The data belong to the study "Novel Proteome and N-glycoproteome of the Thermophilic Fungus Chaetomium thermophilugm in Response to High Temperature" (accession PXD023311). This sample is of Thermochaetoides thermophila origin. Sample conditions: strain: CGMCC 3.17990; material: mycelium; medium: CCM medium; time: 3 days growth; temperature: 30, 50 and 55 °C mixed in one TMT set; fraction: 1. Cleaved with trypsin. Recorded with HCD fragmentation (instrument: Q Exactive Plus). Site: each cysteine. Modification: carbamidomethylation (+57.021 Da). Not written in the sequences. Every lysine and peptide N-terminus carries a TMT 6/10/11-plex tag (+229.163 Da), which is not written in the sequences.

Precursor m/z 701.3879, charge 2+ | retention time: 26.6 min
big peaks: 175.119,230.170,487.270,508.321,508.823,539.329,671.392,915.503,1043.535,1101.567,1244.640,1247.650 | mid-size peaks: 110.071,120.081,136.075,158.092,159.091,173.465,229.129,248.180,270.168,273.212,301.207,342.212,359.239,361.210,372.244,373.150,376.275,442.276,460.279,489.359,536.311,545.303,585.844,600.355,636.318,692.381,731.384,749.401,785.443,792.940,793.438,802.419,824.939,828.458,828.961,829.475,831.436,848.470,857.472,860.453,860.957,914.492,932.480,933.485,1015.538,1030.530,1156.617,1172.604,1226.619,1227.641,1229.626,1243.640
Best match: AADLAWGELAR (confidence 99%)
Molecular formula: C60[13C]4H101N16[15N]O18
Mass error: -0.2 ppm
Bonds covered: 10 of 10
Measured neutral mass: 1400.761 Da
Stretches of unproven order: none
Fragment ions:
| m/z | ion |
|---|---|
| 158.092 | y1-NH3 |
| 159.091 | immonium W |
| 175.119 | y1 |
| 229.129 | y2-NH3 |
| 230.170 | tag ion |
| 273.212 | a1 |
| 301.207 | b1 |
| 342.212 | y3-NH3 |
| 359.239 | y3 |
| 372.244 | b2 |
| 373.150 | int WGE |
| 487.270 | b3 |
| 545.303 | y5 |
| 600.355 | b4 |
| 671.392 | b5 |
| 692.381 | prec-H2O^2 |
| 731.384 | y6 |
| 802.419 | y7 |
| 829.475 | a6 |
| 857.472 | b6 |
| 914.492 | b7 |
| 915.503 | y8 |
| 1015.538 | a8 |
| 1030.530 | y9 |
| 1043.535 | b8 |
| 1101.567 | y10 |
| 1156.617 | b9 |
Looks chimeric with: MVPTKPM(ox)CVEAFTEYPPLGR [z=4] - y4 442.276, b2 460.279, y5 539.329, y7 831.436, y8 932.480